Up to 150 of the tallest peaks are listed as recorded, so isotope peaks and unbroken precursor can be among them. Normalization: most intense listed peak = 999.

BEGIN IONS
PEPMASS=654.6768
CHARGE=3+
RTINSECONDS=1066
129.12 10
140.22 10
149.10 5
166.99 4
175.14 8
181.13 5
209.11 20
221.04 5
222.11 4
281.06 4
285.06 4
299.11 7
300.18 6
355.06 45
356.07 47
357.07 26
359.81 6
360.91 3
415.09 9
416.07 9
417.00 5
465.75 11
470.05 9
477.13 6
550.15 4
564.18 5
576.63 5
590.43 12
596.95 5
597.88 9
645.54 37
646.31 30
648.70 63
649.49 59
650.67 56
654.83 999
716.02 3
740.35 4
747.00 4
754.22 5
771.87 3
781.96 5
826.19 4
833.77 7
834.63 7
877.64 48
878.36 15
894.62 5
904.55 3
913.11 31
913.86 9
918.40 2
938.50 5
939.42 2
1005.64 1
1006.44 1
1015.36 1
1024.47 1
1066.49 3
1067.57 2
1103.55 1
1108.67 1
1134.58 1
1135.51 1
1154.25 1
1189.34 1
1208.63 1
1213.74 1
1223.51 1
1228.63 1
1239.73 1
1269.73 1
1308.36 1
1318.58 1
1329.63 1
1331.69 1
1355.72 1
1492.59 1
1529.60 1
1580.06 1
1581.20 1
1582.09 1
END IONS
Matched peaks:
175.14 y1 +R
740.35 y7
938.50 y9 +PT
1066.49 y10 +K
590.43 y11(2+) +L
747.00 y14(2+) +PES
833.77 y16(2+) +SS
877.64 y17(2+) +S
913.11 y18(2+) +A
209.11 b2 +HA
1024.47 b10
894.62 b18(2+)
596.95 b18(3+)
878.36 b9-18
181.13 a2
648.70 p-18(3+)
939.42 y9+i
1067.57 y10+i
Candidate peptides:
  HASSSPESLKPTPAPGSRR (confidence 0.99)
Molecular formula: C82H136N28O28
Theoretical neutral mass: 1961.0079 Da
Mass error: +0.3 ppm
Explained intensity: 14%
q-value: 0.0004
Observed mass: 1961.009 Da
Order not fixed by the main ion series: P6-S8, P11-T12, P13-R18

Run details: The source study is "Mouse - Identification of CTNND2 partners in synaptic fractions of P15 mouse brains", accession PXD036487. Sample species: Mus musculus. Sample conditions: strain: Swiss; material: brain synaptic membrane fraction; time: postnatal day 15. Proteolysis: trypsin. These are HCD spectra acquired on Orbitrap Fusion. The fragment scans are low resolution (about ±0.5 m/z).